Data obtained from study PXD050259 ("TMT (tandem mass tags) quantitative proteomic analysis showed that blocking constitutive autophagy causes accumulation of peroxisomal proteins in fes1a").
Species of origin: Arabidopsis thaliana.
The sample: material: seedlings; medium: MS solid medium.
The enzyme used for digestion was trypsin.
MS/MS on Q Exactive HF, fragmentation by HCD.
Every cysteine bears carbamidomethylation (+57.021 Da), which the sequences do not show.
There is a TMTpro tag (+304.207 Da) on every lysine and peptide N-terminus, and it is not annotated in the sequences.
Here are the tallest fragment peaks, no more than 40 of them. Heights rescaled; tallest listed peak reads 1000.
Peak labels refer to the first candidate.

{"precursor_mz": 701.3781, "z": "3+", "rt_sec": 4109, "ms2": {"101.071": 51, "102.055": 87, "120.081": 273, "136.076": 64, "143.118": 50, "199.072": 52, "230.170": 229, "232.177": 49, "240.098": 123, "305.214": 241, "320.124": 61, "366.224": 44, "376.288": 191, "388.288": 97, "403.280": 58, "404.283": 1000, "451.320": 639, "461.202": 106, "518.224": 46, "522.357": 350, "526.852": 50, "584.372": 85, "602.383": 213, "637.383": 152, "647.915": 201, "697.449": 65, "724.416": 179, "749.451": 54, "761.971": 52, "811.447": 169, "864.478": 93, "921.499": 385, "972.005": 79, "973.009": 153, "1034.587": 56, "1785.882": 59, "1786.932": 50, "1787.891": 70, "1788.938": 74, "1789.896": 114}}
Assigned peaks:
| m/z | ion |
|---|---|
| 451.320 | y(1) |
| 522.357 | y(2) |
| 637.383 | y(3) |
| 724.416 | y(4) |
| 811.447 | y(5) |
| 404.283 | b(1) |
| 602.383 | b(3) |
| 749.451 | b(4) |
| 864.478 | b(5) |
| 921.499 | b(6) |
| 1034.587 | b(7) |
| 584.372 | b(3)-H2O |
| 376.288 | a(1) |
| 320.124 | int FDG |
| 461.202 | int PTFD |
| 518.224 | int PTFDG |
| 101.071 | immonium Q |
| 102.055 | immonium E |
| 120.081 | immonium F |
| 305.214 | tag ion |
Proposed peptide: VPTFDGLEQSSDAK - 99%
Modified residues: only the fixed ones; Elemental formula: C80[13C]14H150N18[15N]4O31; Explained intensity: 72%; Bonds covered: 11 of 13; Order not fixed by the main ion series: P2-T3, E8-Q9